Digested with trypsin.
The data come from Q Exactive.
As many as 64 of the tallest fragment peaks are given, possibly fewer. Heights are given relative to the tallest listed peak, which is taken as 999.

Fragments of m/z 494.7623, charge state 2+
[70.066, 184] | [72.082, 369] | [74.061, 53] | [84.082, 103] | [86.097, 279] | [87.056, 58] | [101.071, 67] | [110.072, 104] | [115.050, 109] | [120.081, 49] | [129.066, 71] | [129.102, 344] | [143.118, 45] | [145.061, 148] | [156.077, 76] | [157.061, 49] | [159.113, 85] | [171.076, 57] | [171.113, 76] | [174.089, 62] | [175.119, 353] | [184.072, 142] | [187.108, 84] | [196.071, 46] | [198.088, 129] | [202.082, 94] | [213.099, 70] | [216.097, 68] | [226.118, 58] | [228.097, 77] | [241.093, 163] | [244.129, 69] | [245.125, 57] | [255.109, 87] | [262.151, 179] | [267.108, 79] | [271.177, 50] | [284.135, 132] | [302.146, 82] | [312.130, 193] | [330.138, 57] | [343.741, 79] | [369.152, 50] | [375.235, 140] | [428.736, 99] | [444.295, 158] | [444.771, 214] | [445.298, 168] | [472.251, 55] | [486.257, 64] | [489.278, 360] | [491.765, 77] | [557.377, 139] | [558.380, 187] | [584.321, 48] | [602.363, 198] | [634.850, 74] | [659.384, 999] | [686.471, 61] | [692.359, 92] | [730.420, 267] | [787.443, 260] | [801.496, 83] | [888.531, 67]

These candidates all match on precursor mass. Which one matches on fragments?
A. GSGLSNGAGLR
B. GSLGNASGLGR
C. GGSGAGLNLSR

The answer is C. The matched b and y ions number 4 for A, 3 for B and 11 for C.

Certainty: confident, 99%
Explained peaks:
ion	m/z
imm(L/I)	86.097
a2	87.056
internal GA-CO	101.071
b2	115.050
internal GA	129.066
internal GL-CO	143.118
internal GS	145.061
internal GL	171.113
a3	174.089
y1	175.119
b3-H2O	184.072
internal SGA-H2O	198.088
b3	202.082
internal SGA	216.097
b4-H2O	241.093
y2-NH3	245.125
y2	262.151
a5	302.146
b5-H2O	312.130
b5	330.138
b6-H2O	369.152
y3	375.235
y9-H2O(2+)	428.736
y4-NH3	472.251
y4	489.278
y5	602.363
y6	659.384
y7	730.420
y8	787.443